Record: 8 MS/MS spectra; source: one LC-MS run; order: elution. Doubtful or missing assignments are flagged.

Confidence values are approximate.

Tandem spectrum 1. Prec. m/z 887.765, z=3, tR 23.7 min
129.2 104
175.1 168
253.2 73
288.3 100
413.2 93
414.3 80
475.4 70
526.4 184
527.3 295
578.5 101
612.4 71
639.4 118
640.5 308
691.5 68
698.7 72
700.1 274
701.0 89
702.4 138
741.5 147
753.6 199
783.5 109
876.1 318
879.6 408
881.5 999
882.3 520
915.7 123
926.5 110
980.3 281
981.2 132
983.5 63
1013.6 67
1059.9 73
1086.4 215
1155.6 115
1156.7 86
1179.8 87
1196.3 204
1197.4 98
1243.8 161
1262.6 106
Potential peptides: {"LRGYPDETNSESRPPQQSCVLQR with an M+1 precursor": "25%", "LRGYPDETNSESRPPQQSCVLQ(+0.98)R": "5%"}
Observed mass: 2660.273 Da (M+1 peak)
Assigned peaks (best match): [(881.5, "precursor-H2O^3+"), (980.3, "y17^2+"), (700.1, "y12^2+"), (1086.4, "y19^2+"), (1196.3, "y21^2+"), (753.6, "b13^2+"), (175.1, "y1"), (1243.8, "b22^2+"), (702.4, "b6"), (915.7, "y16^2+"), (1155.6, "y10"), (1262.6, "b11"), (578.5, "y10^2+"), (1179.8, "b21^2+"), (1156.7, "y10 iso1"), (253.2, "b2-NH3")]

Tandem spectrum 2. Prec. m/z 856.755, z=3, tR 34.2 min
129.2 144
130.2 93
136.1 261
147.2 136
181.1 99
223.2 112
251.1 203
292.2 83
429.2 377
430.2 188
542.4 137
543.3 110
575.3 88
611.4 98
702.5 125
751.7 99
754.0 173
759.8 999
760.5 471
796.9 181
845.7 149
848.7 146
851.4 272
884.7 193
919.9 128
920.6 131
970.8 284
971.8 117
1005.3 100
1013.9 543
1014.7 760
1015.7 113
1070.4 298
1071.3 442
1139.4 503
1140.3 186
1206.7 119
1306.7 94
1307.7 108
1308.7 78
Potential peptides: {"YQHLSTAYSPITTETQREWQ(+0.98)K": "60%", "YQHLSTAYSPITTETQ(+0.98)REWQK": "30%"}
The peaks do not settle the modification site.
Observed mass: 2567.243 Da
Assigned peaks (best match): [(759.8, "y12^2+ or y19^3+"), (1013.9, "y17^2+"), (1139.4, "y19^2+"), (429.2, "b3"), (1070.4, "y18^2+"), (970.8, "y16^2+"), (136.1, "imm Y"), (884.7, "y14^2+"), (796.9, "b14^2+"), (129.2, "y1-H2O"), (542.4, "b4"), (147.2, "y1"), (919.9, "y15^2+"), (1206.7, "y9"), (1307.7, "y10"), (611.4, "b5-H2O"), (292.2, "b2"), (1308.7, "y10 iso1")]

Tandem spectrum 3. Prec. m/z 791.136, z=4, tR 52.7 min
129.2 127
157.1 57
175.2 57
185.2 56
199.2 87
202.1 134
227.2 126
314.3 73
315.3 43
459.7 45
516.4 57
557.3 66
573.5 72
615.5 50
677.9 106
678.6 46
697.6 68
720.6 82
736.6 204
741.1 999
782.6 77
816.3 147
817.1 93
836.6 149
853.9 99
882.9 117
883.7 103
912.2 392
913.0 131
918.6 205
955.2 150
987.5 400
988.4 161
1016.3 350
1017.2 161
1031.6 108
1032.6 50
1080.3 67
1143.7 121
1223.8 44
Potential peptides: {"SNPESSLTWKPQEQGVTEMISEEGGKGVR with an M+1 precursor": "85%"}
Bond coverage: 15 of 28; Observed mass: 3160.515 Da (M+1 peak); Order not shown by the fragments: S1-N2, P11-Q12, E13-M19, S21-E23, G25-V28
Assigned peaks: [(987.5, "y27^3+"), (912.2, "y25^3+"), (1016.3, "y19^2+"), (918.6, "y9"), (955.2, "y26^3+"), (816.3, "b8 or y22^3+"), (202.1, "b2"), (882.9, "y24^3+"), (1031.6, "y10"), (677.9, "y19^3+"), (853.9, "y23^3+"), (720.6, "y20^3+"), (782.6, "y21^3+"), (314.3, "y3-NH3"), (573.5, "y6"), (1080.3, "y20^2+"), (157.1, "y1-H2O"), (516.4, "y5"), (175.2, "y1"), (185.2, "b2-NH3"), (1032.6, "y10 iso1"), (678.6, "b12^2+"), (459.7, "y9^2+"), (1223.8, "y22^2+")]

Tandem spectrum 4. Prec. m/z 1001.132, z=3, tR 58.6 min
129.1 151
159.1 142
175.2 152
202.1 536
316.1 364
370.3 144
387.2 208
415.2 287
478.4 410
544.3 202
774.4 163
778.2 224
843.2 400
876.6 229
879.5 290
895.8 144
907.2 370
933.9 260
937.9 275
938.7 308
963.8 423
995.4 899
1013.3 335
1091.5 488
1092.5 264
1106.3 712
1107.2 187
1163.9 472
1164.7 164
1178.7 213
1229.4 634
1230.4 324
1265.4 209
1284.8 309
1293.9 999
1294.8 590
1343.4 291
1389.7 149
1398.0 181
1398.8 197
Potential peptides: {"SNNVEMDWVLKHTGPN(+0.98)SPDTANDGFVR": "25%", "SNNVEMDWVLKHTGPNSPDTANDGFVR with an M+1 precursor": "20%"}
The extra dalton could be deamidation or an isotope peak.
Observed mass: 3000.374 Da
Assigned peaks (best match): [(1293.9, "y23^2+"), (1106.3, "y20^2+"), (1229.4, "y22^2+"), (202.1, "b2"), (1091.5, "y10"), (1163.9, "y21^2+"), (963.8, "y18^2+"), (478.4, "y4"), (843.2, "y16^2+"), (907.2, "y17^2+"), (316.1, "b3"), (1013.3, "y19^2+"), (1343.4, "y24^2+"), (879.5, "y8"), (415.2, "b4"), (1092.5, "y10 iso1"), (778.2, "y7 or b13^2+"), (1178.7, "y11"), (387.2, "a4"), (544.3, "b5"), (175.2, "y1"), (159.1, "imm W")]

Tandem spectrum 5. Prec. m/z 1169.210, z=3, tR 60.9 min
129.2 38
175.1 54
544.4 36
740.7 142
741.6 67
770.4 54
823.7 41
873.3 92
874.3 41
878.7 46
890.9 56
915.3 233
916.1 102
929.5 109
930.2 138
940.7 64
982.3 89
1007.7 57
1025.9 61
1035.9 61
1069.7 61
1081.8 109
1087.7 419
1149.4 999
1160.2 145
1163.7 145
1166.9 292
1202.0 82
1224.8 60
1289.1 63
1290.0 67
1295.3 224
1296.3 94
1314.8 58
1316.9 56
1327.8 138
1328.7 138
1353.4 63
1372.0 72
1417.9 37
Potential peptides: {"SSAPAQEEEEDPLAYYENHTSQIEIVRQDR with an M+1 precursor": "65%", "SSAPAQEEEEDPLAYYENHTSQIEIVRQ(+0.98)DR": "5%", "SSAPAQEEEEDPLAYYEN(+0.98)HTSQIEIVRQDR": "5%"}
Observed mass: 3504.608 Da (M+1 peak)
Assigned peaks (best match): [(1166.9, "y19^2+"), (915.3, "y7"), (1295.3, "b23^2+"), (1327.8, "y11-NH3"), (1328.7, "y11-NH3 iso1"), (929.5, "b9"), (916.1, "y7 iso1"), (1289.1, "y21^2+"), (1353.4, "y22^2+"), (890.9, "b16^2+"), (1417.9, "y23^2+")]

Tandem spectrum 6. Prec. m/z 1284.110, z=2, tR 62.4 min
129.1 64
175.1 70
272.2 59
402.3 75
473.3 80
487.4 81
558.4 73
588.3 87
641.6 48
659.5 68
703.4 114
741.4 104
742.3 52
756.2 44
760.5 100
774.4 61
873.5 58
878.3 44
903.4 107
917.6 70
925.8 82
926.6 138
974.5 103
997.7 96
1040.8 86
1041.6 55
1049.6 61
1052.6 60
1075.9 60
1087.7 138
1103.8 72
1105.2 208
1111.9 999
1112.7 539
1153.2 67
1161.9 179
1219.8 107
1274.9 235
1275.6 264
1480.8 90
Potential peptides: {"KKTDDDAEAICS(-18.01)M(+15.99)CNALTTAQIVK": "70%", "KKTDDDAEAICSM(+15.99)CNALT(-18.01)TAQIVK": "10%"}
The peaks do not settle the modification site.
Observed mass: 2566.205 Da
Assigned peaks (best match): [(1274.9, "precursor-H2O^2+"), (1105.2, "b21^2+"), (1161.9, "b22^2+ or y11"), (1087.7, "b10"), (926.6, "y9-H2O"), (703.4, "b6"), (903.4, "b8"), (974.5, "b9"), (760.5, "y7"), (1480.8, "y14"), (588.3, "b5"), (487.4, "y4"), (473.3, "b4"), (558.4, "y5"), (659.5, "y6"), (129.1, "y1-H2O"), (774.4, "b7"), (873.5, "y8"), (641.6, "y6-H2O")]

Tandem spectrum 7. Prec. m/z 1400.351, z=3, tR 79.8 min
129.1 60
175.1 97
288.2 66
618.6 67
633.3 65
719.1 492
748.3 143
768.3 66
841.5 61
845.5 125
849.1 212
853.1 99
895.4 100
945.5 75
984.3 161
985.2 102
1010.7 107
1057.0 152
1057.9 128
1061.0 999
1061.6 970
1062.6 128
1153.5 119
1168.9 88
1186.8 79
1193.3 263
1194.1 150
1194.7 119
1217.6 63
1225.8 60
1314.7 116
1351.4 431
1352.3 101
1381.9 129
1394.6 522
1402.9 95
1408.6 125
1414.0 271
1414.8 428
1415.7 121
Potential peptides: {"RHSHDDMMLLAQLSLPSSPSSLNEDSLSTTSELLSSRR with an M+1 precursor": "20%", "RHSHDDMMLLAQ(+0.98)LSLPSSPSSLNEDSLSTTSELLSSRR": "15%", "RHSHDDMMLLAQLSLPSSPSSLN(+0.98)EDSLSTTSELLSSRR": "10%"}
Observed mass: 4198.031 Da (M+1 peak)
Assigned peaks (best match): [(1194.1, "b22-NH3^2+ or b22-H2O^2+"), (748.3, "b6"), (1381.9, "b25^2+"), (1010.7, "b18^2+"), (175.1, "y1"), (633.3, "b5"), (1225.8, "y23^2+"), (129.1, "a1")]

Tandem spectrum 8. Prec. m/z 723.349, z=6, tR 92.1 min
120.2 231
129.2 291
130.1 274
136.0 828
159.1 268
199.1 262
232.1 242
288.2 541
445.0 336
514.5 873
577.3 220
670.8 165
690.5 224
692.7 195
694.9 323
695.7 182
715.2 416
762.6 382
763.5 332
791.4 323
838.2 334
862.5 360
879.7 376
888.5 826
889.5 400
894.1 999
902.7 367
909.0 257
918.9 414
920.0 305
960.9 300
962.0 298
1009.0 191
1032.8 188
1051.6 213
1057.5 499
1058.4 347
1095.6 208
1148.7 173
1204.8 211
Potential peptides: {"NRESFQIFLDELHEHGQLHSMSSWMELYPTISSDIR with an M+2 precursor": "90%"}
Bond coverage: 8 of 35; Observed mass: 4334.050 Da (M+2 peak); Order not shown by the fragments: N1-Q6, I7-E26, S32-D34, I35-R36
Assigned peaks: [(136.0, "imm Y"), (888.5, "y8"), (288.2, "y2"), (1057.5, "b26^3+"), (889.5, "y8 iso1"), (762.6, "b6"), (879.7, "b22^3+ or b14^2+"), (445.0, "y8^2+"), (791.4, "y7"), (159.1, "imm W"), (120.2, "imm F"), (690.5, "y6"), (577.3, "y5"), (1051.6, "y9")]

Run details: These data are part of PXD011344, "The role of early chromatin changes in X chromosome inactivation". Organism(s): Mus musculus. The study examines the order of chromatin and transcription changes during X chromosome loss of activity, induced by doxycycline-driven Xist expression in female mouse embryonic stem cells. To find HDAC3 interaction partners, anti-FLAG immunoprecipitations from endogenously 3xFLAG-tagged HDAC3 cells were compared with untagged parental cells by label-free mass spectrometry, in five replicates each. The sample: strain: TX1072 female embryonic stem cell line or derived clone; material: embryonic stem cell nuclear extract; extract: anti-FLAG immunoprecipitation, on-bead digest. Cleaved with trypsin. Fragmentation: HCD; instrument: Orbitrap Fusion. MS2 resolution: low (0.5 m/z tolerance).